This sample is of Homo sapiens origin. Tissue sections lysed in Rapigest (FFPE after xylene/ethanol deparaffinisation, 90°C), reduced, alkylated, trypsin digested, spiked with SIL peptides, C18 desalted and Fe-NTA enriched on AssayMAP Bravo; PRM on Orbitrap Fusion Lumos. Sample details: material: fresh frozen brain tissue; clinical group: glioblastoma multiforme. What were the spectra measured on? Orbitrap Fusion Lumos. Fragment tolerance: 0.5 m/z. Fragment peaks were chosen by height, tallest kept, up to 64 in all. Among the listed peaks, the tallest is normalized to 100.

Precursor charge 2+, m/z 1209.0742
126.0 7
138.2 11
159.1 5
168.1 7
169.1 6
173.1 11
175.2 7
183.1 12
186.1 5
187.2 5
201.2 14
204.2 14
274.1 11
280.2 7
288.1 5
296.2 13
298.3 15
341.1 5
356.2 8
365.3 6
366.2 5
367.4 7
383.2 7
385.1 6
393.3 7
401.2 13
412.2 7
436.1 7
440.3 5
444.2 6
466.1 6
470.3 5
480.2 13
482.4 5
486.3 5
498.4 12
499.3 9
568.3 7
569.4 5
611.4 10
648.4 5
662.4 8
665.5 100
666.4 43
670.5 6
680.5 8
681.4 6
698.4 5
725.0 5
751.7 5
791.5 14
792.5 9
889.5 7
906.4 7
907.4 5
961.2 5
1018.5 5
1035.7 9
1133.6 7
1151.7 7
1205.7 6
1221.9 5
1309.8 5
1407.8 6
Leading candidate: LSLSPISLAESWEDGS(+79.97)PPPQAR (prob. 99%)
Chemical formula: C103H162N27O38P
Bond coverage: 10 of 21
Protein: Uncharacterized protein C1orf226 (C1orf226, A1L170)
Location: 234-255
Species: Homo sapiens
Precursor neutral mass: 2416.134 Da
Stretches of unproven order: L1-S2, L3-S4, L8-W12, E13-D14, G15-S16, P18-A21
Assigned peaks:
126.0 7 none
138.2 11 none
159.1 5 immonium W
168.1 7 none
169.1 6 none
173.1 11 a2
175.2 7 y1
183.1 12 b2-H2O
186.1 5 none
187.2 5 none
201.2 14 b2
204.2 14 none
274.1 11 none
280.2 7 none
288.1 5 none
296.2 13 b3-H2O
298.3 15 none
341.1 5 none
356.2 8 y3-H2O
365.3 6 none
366.2 5 none
367.4 7 none
383.2 7 none
385.1 6 none
393.3 7 none
401.2 13 b4
412.2 7 none
436.1 7 none
440.3 5 none
444.2 6 none
466.1 6 none
470.3 5 a5
480.2 13 b5-H2O
482.4 5 none
486.3 5 none
498.4 12 b5
499.3 9 none
568.3 7 y5
569.4 5 none
611.4 10 b6
648.4 5 y6-NH3
662.4 8 none
665.5 100 y6
666.4 43 y6 isotope
670.5 6 a7
680.5 8 b7-H2O
681.4 6 none
698.4 5 b7
725.0 5 none
751.7 5 none
791.5 14 y8-H3PO4
792.5 9 y8-H3PO4 isotope
889.5 7 y8
906.4 7 y9-H3PO4
907.4 5 y9-H3PO4 isotope
961.2 5 none
1018.5 5 none
1035.7 9 y10-H3PO4
1133.6 7 y10
1151.7 7 none
1205.7 6 none
1221.9 5 none
1309.8 5 none
1407.8 6 none